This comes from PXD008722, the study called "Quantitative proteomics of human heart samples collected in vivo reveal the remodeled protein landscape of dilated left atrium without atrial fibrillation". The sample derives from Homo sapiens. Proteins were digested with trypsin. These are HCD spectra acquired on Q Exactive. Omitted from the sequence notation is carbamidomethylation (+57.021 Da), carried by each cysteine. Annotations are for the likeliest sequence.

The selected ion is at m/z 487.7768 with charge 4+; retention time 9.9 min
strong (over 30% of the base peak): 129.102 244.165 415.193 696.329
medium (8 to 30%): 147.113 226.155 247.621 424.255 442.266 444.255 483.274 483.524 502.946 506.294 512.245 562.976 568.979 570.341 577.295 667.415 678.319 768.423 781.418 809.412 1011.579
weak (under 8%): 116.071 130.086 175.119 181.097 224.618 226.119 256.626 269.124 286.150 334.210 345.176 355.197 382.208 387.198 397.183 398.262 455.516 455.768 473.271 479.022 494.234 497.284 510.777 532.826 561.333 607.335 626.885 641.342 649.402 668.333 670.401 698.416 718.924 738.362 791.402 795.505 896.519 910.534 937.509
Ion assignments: [(129.102, "y1-H2O"), (244.165, "y2"), (696.329, "b6"), (415.193, "b3"), (226.155, "y2-H2O"), (512.245, "b4"), (809.412, "b7"), (483.524, "precursor-NH3^4+"), (570.341, "y10^2+"), (667.415, "y6"), (781.418, "a7"), (678.319, "b6-H2O"), (568.979, "b15^3+"), (442.266, "y4"), (506.294, "y9^2+"), (424.255, "y4-H2O"), (502.946, "b13^3+"), (483.274, "precursor-H2O^4+"), (1011.579, "y9"), (147.113, "y1"), (247.621, "b4-H2O^2+"), (577.295, "b10^2+"), (130.086, "y1-NH3"), (286.150, "b2"), (473.271, "internal KTDK"), (398.262, "y7^2+"), (641.342, "b11^2+"), (345.176, "internal KTD"), (497.284, "y9-H2O^2+"), (334.210, "y6^2+"), (561.333, "y10-H2O^2+"), (718.924, "y13^2+"), (269.124, "b2-NH3"), (387.198, "a3"), (670.401, "y12^2+"), (791.402, "b7-H2O"), (668.333, "a6"), (795.505, "y7"), (494.234, "b4-H2O"), (910.534, "y8"), (626.885, "y11^2+"), (256.626, "b4^2+"), (510.777, "b9-H2O^2+"), (649.402, "y6-H2O"), (397.183, "b3-H2O"), (937.509, "b8"), (455.516, "y16^4+"), (455.768, "y8^2+")]
Candidate: EREPPSIKTDKPKPTPK
Confidence in the match: high, 99%
Lower-ranked matches: none close
Modifications: none; Precursor mass error: -0.4 ppm; Backbone bonds with an ion: 14 of 16; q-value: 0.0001; Organism: Homo sapiens; Order not shown by the fragments: P12-K13, P14-T15